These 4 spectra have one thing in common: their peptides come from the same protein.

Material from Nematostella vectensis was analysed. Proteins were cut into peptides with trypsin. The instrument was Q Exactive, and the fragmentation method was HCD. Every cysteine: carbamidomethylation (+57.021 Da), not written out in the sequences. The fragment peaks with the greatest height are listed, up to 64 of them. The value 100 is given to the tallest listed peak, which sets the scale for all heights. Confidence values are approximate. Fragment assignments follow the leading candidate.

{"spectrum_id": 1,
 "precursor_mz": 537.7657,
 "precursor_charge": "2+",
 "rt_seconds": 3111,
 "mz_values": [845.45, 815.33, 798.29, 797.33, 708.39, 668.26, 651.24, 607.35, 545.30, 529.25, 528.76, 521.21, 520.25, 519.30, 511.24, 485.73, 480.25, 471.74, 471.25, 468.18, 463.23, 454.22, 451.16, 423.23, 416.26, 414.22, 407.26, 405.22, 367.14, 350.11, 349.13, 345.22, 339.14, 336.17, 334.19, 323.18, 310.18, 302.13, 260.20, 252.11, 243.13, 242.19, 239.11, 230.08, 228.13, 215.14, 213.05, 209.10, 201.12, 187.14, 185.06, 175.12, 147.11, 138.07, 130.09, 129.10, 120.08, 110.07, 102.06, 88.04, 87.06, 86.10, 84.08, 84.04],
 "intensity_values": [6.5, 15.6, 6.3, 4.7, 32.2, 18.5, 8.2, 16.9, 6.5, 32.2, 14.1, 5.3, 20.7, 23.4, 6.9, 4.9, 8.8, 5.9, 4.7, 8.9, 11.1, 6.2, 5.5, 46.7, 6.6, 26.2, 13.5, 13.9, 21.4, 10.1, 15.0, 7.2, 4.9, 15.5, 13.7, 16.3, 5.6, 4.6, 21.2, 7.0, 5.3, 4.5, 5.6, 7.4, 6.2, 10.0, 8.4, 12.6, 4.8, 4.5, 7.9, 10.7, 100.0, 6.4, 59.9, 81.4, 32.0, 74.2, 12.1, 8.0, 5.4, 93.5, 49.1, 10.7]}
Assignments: 147.11: y1, 260.20: y2, 407.26: y3, 607.35: y5, 708.39: y6, 845.45: y7, 423.23: y7++, 480.25: y8++, 230.08: b2, 367.14: b3, 468.18: b4, 668.26: b6, 815.33: b7, 129.10: y1-H2O, 130.09: y1-NH3, 242.19: y2-H2O, 414.22: y7-H2O++, 471.25: y8-H2O++, 471.74: y8-NH3++, 213.05: b2-NH3, 349.13: b3-H2O, 350.11: b3-NH3, 451.16: b4-NH3, 521.21: b5-H2O, 651.24: b6-NH3, 797.33: b7-H2O, 88.04: a1, 339.14: a3, 528.76: p-H2O++, 529.25: p-NH3++, 239.11: internal HT, 252.11: internal NH, 302.13: internal TAE, 84.04: imm E-H2O, 84.08: imm K-NH3, 86.10: imm L/I, 87.06: imm N, 102.06: imm E, 110.07: imm H, 120.08: imm F
Ranked matches: {"DNHTAEFLK": "99%"}

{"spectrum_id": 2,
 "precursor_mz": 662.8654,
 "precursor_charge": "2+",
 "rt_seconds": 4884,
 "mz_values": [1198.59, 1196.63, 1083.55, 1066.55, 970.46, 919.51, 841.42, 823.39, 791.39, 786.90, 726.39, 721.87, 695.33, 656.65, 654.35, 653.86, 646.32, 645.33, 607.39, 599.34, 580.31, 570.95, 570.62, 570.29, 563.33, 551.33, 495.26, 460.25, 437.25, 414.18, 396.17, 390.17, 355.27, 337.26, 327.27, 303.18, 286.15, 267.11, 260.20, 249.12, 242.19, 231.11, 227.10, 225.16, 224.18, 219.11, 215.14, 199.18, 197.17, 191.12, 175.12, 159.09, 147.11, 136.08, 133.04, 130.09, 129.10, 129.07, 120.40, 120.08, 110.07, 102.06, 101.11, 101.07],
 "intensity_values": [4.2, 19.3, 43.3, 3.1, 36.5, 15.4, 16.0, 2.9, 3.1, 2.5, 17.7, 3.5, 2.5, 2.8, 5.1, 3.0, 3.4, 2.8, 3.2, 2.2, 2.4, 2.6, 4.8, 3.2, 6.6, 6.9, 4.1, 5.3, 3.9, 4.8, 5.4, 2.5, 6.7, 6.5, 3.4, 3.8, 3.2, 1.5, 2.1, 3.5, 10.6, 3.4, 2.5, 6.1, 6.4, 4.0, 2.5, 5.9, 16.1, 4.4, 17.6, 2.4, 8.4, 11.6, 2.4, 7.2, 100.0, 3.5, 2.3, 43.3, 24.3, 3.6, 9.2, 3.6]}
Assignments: 175.12: y1, 303.18: y2, 563.33: y4, 726.39: y5, 841.42: y6, 970.46: y7, 1083.55: y8, 1196.63: y9, 242.19: b2, 355.27: b3, 599.34: b5, 286.15: y2-NH3, 224.18: b2-H2O, 225.16: b2-NH3, 337.26: b3-H2O, 101.11: a1, 327.27: a3, 653.86: p-H2O++, 654.35: p-NH3++, 101.07: imm Q, 102.06: imm E, 120.08: imm F, 136.08: imm Y
Ranked matches: {"KLIEDYFIQR": "99%"}

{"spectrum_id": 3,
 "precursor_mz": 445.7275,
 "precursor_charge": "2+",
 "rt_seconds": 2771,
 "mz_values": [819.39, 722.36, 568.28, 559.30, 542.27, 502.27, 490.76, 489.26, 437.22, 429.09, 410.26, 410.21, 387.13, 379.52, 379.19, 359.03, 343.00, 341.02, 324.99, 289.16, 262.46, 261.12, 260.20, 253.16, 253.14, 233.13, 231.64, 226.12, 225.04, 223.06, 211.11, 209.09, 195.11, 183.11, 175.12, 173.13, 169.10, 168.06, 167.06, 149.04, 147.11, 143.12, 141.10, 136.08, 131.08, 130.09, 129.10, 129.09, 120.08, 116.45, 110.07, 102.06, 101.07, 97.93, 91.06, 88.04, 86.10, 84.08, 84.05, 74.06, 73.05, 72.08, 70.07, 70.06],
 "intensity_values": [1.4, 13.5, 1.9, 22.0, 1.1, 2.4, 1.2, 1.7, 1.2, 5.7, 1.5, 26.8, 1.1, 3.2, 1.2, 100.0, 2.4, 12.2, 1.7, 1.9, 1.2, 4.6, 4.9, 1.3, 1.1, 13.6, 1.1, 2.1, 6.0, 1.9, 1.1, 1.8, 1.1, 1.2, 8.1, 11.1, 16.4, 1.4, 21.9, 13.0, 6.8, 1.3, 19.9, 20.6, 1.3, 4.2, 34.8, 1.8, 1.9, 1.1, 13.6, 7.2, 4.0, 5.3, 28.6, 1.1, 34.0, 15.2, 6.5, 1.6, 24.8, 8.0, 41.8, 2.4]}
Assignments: 175.12: y1, 289.16: y2, 502.27: y4, 559.30: y5, 722.36: y6, 410.21: y7++, 169.10: b2, 542.27: y5-NH3, 141.10: a2, 70.07: imm P, 72.08: imm V, 136.08: imm Y
Ranked matches: {"APYGNVNR": "99%"}

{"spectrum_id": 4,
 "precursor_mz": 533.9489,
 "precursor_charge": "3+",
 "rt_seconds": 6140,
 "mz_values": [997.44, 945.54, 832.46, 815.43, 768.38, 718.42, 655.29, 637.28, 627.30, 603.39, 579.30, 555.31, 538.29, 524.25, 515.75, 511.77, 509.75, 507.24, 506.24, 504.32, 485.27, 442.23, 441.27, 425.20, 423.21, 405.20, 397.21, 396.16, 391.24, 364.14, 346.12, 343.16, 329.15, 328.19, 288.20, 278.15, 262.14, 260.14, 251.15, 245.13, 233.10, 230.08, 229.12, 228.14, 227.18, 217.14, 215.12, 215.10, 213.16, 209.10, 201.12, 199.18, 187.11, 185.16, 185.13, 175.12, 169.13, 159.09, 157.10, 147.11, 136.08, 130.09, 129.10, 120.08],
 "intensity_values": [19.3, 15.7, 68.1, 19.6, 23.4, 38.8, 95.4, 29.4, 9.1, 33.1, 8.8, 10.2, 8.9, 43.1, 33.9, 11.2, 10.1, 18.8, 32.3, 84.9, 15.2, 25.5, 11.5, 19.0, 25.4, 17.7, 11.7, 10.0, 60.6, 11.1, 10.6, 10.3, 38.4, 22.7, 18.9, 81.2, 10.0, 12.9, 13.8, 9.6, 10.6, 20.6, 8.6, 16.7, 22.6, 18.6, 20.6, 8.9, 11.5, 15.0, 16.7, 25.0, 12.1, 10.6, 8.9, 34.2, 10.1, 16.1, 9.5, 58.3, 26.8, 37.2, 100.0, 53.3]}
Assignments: 147.11: y1, 278.15: y2, 391.24: y3, 504.32: y4, 603.39: y5, 718.42: y6, 832.46: y7, 945.54: y8, 423.21: b3, 524.25: b4, 655.29: b5, 768.38: b6, 997.44: b8, 129.10: y1-H2O, 130.09: y1-NH3, 260.14: y2-H2O, 815.43: y7-NH3, 405.20: b3-H2O, 506.24: b4-H2O, 637.28: b5-H2O, 627.30: a5, 185.16: internal VL-CO, 187.11: internal DV-CO, 199.18: internal LL-CO, 213.16: internal VL, 215.10: internal DV, 217.14: internal ML-CO, 227.18: internal LL, 228.14: internal LN, 230.08: internal ND, 233.10: internal MT, 245.13: internal ML, 328.19: internal DVL, 329.15: internal NDV, 343.16: internal LND, 364.14: internal MTM, 396.16: internal YMT, 441.27: internal DVLL, 442.23: internal LNDV, 136.08: imm Y
Ranked matches: {"KYMTMLNDVLLMK": "99%"}

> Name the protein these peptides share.
Elongation factor 1-gamma (NEMVEDRAFT_v1g178546, A7RIW1).

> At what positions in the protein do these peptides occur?
DNHTAEFLK (39-47), KYMTMLNDVLLMK (133-145), APYGNVNR (178-185), KLIEDYFIQR (399-408).

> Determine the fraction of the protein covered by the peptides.
They cover 9% of the protein, 40 of its 425 residues.